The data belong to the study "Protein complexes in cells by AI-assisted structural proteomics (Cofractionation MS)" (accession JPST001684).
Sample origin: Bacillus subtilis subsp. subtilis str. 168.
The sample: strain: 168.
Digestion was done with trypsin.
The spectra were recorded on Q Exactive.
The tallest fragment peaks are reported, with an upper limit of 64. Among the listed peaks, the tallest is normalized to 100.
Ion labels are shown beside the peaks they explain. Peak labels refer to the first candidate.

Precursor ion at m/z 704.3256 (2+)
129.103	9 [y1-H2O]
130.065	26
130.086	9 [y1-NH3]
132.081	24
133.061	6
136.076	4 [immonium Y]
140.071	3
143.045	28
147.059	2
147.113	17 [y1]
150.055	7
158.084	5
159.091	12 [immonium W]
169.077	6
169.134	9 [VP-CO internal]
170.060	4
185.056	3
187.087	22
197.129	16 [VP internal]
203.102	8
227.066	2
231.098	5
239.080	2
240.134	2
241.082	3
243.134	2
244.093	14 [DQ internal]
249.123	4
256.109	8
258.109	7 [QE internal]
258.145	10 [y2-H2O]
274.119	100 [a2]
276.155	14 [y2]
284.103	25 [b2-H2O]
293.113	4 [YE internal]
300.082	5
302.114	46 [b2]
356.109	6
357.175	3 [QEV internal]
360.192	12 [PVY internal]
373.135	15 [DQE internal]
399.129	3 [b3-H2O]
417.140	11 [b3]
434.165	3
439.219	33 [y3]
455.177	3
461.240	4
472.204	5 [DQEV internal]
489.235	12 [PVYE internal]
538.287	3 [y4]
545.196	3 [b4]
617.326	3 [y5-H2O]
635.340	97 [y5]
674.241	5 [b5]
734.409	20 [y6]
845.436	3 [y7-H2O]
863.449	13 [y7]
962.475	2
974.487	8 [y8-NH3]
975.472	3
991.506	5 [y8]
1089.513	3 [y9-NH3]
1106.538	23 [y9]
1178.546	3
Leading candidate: DWDQEVPVYEK (confidence 99%)
Mods: none; Matched intensity: 74%; Backbone bonds with an ion: 9 of 10; From protein: Transketolase (tkt, P45694); Observed mass: 1406.637 Da; Order taken from the database: D1-W2